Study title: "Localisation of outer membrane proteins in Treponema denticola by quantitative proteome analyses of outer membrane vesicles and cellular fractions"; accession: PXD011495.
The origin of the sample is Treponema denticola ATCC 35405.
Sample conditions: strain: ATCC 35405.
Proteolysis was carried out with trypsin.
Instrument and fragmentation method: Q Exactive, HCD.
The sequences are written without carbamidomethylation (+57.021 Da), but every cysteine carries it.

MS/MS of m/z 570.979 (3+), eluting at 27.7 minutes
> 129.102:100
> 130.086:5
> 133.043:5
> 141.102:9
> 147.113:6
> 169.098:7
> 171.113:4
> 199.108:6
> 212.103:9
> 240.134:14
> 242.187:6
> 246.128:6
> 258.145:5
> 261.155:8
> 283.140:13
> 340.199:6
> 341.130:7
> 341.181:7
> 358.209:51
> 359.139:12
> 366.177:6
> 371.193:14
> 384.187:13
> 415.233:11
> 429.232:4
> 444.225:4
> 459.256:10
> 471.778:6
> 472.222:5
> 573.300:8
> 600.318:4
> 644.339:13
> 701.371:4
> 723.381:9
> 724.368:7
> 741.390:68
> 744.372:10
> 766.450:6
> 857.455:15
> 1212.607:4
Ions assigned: y1 +K (147.11); y2 +N (261.16); y3 +P (358.21); y4 +T (459.26); y5 +N (573.30); y6 +A (644.34); y7 +P (741.39); y11 (1212.61); b2 +IK (242.19); b7 (857.46); b7²⁺ (429.23); y1-H2O (129.10); y1-NH3 (130.09); y3-H2O (340.20); y3-NH3 (341.18); y7-H2O (723.38); y7-NH3 (724.37); int. PA-CO (141.10); int. PA (169.10); int. PT-CO (171.11); int. PT (199.11); int. PN (212.10); int. KE-H2O (240.13); int. KE (258.15); int. PAN (283.14); int. PTC-H2O (341.13); int. PTC (359.14); int. PANT (384.19); int. PTCI (472.22); C(cam) immonium (133.04)
ID: IKEKPTCIPANTPNK
How sure: 99%
Molecular formula: C74H127N21O23S
Intensity explained: 86%
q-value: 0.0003
Protein match: Hemin-binding protein B (hbpB, Q73L11)
Location: 369-383
Species: Treponema denticola
Stretches of unproven order: I1-K2, E3-K4, P5-C7